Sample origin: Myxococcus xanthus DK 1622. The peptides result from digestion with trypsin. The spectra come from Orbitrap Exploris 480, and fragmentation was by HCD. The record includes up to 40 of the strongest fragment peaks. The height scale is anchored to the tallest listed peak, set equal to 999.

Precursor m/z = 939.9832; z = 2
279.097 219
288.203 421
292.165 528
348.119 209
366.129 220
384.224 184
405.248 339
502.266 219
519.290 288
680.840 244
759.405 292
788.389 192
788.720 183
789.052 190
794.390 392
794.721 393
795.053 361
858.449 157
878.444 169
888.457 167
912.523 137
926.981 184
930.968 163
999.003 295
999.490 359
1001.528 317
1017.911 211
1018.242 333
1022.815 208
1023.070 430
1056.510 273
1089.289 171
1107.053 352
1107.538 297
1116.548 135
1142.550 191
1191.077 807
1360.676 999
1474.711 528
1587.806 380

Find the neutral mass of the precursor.
Take the m/z, subtract 1.00728, multiply what remains by 2, and you get 1877.952 Da.

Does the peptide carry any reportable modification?
No.

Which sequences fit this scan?
YKINPFDEIGVEEGLR
Posterior probability: 99%

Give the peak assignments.
288.20,y2+ +LR
759.41,y7+
1001.53,y9+ +EI
1116.55,y10+ +D
1360.68,y12+ +PF
680.84,y12++
1474.71,y13+ +N
1587.81,y14+ +I
794.39,y14++
858.45,y15++ +K
292.17,b2+ +YK
405.25,b3+ +I
519.29,b4+ +N
878.44,b7+ +PFD
502.27,b4-NH3+
930.97,p-H2O++